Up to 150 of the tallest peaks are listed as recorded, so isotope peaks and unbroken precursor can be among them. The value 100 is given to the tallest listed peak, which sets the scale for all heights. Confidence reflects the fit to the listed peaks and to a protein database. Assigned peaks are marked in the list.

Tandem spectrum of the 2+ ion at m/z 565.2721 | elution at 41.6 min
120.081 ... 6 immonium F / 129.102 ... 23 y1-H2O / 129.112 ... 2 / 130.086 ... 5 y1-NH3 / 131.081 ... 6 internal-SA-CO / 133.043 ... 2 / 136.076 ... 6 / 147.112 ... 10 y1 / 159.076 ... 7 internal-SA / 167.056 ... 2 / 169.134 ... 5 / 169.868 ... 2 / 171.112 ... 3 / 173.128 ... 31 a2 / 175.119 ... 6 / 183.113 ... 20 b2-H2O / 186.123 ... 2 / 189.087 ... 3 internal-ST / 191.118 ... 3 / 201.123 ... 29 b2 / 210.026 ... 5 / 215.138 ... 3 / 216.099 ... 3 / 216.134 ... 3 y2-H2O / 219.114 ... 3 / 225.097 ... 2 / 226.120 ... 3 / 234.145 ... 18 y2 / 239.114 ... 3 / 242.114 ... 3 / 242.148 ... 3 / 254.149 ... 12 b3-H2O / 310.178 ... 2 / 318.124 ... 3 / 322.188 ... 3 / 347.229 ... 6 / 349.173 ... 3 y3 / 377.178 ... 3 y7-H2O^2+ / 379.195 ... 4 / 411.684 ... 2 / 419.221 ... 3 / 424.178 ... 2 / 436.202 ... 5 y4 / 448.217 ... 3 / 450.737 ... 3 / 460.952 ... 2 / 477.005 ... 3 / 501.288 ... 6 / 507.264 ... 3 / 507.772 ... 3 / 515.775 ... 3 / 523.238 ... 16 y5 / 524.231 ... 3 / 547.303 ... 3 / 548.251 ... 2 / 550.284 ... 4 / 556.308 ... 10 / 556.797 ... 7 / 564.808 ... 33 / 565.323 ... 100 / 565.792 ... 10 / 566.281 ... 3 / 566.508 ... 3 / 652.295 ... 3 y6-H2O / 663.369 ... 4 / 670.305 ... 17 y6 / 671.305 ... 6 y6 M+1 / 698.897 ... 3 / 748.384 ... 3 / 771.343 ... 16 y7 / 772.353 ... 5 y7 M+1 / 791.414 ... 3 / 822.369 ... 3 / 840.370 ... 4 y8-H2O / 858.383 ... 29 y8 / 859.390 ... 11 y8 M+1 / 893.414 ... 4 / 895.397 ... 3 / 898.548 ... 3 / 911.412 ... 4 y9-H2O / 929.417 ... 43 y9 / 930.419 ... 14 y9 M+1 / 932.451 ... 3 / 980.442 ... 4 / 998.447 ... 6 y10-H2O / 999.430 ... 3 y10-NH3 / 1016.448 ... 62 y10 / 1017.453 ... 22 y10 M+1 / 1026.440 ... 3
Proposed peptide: ISASTFSSDSK - 99%
Chemical formula: C47H76N12O20; Mass error: -0.2 ppm; Intensity explained: 58%; Cleavages seen: 10 of 10; Observed mass: 1128.530 Da

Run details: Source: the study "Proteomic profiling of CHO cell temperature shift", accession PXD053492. Sample species: Cricetulus griseus. The sample: strain: CHO-K1 (monoclonal antibody producing); material: cells; medium: SFM-II; treatment: 37 °C (no shift). Cleavage enzyme: trypsin. MS/MS on Orbitrap Eclipse, fragmentation by HCD.